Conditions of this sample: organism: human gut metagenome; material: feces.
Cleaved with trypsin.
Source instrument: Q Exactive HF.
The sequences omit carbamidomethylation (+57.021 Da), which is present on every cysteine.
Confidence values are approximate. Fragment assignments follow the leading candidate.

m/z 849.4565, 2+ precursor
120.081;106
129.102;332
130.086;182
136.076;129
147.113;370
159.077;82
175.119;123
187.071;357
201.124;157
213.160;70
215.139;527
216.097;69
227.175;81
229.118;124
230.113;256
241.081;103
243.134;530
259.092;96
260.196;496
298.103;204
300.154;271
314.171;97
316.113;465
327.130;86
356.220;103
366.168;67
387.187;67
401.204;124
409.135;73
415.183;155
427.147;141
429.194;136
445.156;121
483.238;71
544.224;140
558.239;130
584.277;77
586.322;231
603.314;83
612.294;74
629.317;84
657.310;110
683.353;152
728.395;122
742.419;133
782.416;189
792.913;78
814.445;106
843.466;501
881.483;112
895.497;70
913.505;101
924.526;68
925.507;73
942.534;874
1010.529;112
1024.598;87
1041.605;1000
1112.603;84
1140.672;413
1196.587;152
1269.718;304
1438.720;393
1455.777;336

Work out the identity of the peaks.
ion	m/z
y1 +K	147.113
y2 +L	260.196
y5 +PND	586.322
y6 +R	742.419
y7 +T	843.466
y8 +V	942.534
y9 +V	1041.605
y10 +V	1140.672
y11 +E	1269.718
y13 +GE	1455.777
y13^2+	728.395
y14^2+ +E	792.913
b2 +LE	243.134
b3 +G	300.154
b4 +E	429.194
b5 +E	558.239
b6 +V	657.310
b10	1112.603
b13 +PND	1438.720
y1-H2O	129.102
y1-NH3	130.086
y8-H2O	924.526
y8-NH3	925.507
a2	215.139
a4	401.204
a6	629.317
int EG-CO	159.077
int EG	187.071
int VT	201.124
int EV	229.118
int EE-H2O	241.081
int EE	259.092
int EGE-H2O	298.103
int EGE	316.113
int PND	327.130
int GEEV	415.183
int EGEE	445.156

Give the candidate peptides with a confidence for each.
  LEGEEVVVTRPNDLK - 99%

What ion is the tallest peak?
m/z 1041.605 is identified as y9, representing the last 9 residues (VVTRPNDLK), charge 1+.